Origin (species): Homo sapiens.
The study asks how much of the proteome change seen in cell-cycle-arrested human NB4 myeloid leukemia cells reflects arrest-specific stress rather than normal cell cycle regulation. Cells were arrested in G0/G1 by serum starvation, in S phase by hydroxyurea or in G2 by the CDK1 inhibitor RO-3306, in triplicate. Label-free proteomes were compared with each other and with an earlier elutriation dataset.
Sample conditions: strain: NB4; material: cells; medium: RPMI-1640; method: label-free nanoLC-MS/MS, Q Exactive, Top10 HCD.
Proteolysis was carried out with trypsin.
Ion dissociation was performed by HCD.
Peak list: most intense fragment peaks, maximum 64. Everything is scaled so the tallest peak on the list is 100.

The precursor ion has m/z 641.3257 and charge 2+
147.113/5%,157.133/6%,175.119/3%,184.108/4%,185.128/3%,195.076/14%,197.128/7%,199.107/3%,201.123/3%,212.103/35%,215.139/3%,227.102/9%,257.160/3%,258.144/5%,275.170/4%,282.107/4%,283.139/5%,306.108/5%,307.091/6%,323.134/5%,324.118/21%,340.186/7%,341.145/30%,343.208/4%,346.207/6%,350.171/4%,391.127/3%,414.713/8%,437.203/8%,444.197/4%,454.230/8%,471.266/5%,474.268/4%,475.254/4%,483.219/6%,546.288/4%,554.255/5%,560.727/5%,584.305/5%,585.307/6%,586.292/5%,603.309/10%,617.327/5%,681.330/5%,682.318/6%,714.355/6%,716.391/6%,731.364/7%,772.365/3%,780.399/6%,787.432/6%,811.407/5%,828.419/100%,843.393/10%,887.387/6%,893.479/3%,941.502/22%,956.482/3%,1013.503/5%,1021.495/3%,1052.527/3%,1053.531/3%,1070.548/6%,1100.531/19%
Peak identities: 147.113 (y1 +K); 275.170 (y2 +Q); 346.207 (y3 +A); 475.254 (y4 +Q[+0.9840]); 546.288 (y5 +A); 617.327 (y6 +A); 731.364 (y7 +N); 828.419 (y8 +P); 414.713 (y8++); 941.502 (y9 +L); 1070.548 (y10 +E); 584.305 (y11++ +P); 212.103 (b2 +NP); 341.145 (b3 +E); 454.230 (b4 +L); 257.160 (y2-H2O); 258.144 (y2-NH3); 1052.527 (y10-H2O); 1053.531 (y10-NH3); 195.076 (b2-NH3); 323.134 (b3-H2O); 324.118 (b3-NH3); 437.203 (b4-NH3); 184.108 (a2); 199.107 (int. PE-CO); 227.102 (int. PE); 283.139 (int. PNA); 340.186 (int. PEL); 483.219 (int. PNAAQ[+0.9840]); 554.255 (int. PNAAQ[+0.9840]A)
Assignment: NPELPNAAQ[+0.9840]AQK [98%]
Molecular formula: C54H88N16O20 | Calculated mass: 1280.6361 Da | Precursor mass error: +0.6 ppm | Share of listed intensity explained: 66% | Taxon: Homo sapiens